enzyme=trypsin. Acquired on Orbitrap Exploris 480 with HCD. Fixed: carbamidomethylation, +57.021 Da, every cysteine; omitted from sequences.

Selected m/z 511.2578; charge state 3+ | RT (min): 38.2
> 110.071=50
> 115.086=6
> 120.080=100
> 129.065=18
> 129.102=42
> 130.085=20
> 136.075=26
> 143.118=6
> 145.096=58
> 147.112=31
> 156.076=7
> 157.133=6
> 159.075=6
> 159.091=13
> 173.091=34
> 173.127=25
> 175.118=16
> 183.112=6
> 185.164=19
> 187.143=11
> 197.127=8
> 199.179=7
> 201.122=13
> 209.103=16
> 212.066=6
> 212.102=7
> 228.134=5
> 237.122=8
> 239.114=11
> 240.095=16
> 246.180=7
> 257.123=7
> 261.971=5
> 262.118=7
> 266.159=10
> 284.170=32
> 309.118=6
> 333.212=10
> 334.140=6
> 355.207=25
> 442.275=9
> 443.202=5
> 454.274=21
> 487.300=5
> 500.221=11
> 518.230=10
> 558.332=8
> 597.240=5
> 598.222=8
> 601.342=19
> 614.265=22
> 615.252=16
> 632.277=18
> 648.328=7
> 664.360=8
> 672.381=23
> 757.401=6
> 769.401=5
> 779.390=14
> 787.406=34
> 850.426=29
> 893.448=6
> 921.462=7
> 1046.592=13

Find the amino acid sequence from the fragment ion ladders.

Neutral mass 1530.752 Da (precursor m/z 511.2578, 3+).

y ladder (C-terminus first), start = water + proton (19.018):
y1 147.112: +128.094 = K
y2 284.170: +137.058 = H
y3 355.207: +71.037 = A
y4 454.274: +99.067 = V
y5 601.342: +147.068 = F
y6 672.381: +71.039 = A
y7 787.406: +115.025 = D
From the last y ion to the intact peptide (MH+): 744.35 = a gap, left open

b ions read from the N-terminal end; the starting point is a proton (1.007):
b2 257.123: +256.116 = tentatively Q + Q
b4 518.230: +261.107 = a gap, perhaps F + N
b5 632.277: +114.047 = N

Across the two ladders, b 632.277 to the complement of y 787.406: 113.08 = L/I

Result: <256.116><261.107>NLDAFVAHK, incomplete where a mass is shown. Read L as L or I.

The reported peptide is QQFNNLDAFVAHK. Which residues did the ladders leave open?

256.116 = QQ (calculated 256.117)
261.107 = FN (calculated 261.111)
Calculated mass 1530.758 Da; observed 1530.752 Da.

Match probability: 0.99
Peak assignments:
- 147.112: y1
- 284.170: y2
- 355.207: y3
- 454.274: y4
- 601.342: y5
- 672.381: y6
- 787.406: y7
- 257.123: b2
- 518.230: b4
- 632.277: b5
- 129.102: y1-H2O
- 130.085: y1-NH3
- 266.159: y2-H2O
- 769.401: y7-H2O
- 239.114: b2-H2O
- 240.095: b2-NH3
- 500.221: b4-H2O
- 614.265: b5-H2O
- 615.252: b5-NH3
- 209.103: internal-AH
- 228.134: internal-NL
- 262.118: internal-FN
- 334.140: internal-DAF
- 110.071: immonium H
- 120.080: immonium F